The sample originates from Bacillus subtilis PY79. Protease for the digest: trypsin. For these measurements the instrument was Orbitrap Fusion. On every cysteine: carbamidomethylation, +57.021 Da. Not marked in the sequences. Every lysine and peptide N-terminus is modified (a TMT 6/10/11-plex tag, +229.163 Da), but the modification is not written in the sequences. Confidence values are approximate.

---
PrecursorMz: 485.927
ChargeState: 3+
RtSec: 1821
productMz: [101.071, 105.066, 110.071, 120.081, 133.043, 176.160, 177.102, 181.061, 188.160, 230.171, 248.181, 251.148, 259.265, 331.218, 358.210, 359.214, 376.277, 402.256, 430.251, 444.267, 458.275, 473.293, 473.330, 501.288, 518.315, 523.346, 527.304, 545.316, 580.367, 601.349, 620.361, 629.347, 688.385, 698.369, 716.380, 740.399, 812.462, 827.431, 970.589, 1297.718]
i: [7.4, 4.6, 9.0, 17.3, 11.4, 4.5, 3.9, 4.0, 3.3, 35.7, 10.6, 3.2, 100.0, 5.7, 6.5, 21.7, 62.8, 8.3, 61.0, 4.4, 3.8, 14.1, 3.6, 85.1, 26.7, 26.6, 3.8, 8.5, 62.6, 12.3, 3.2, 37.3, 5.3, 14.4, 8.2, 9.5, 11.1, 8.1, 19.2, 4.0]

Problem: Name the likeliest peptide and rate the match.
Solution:
1) EAAQSCGFK (confidence 99%)

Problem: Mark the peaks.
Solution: 501.288 b3, 376.277 y1, 580.367 y3, 430.251 b2, 629.347 b4, 230.171 tag ion, 523.346 y2, 359.214 b1, 120.081 immonium F, 698.369 b5-H2O, 473.293 a3, 601.349 a4, 133.043 immonium C(cam), 740.399 y4, 402.256 a2, 716.380 b5, 827.431 y5, 101.071 immonium Q, 331.218 a1, 688.385 a5

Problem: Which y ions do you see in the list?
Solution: y1, y2, y3, y4 and y5.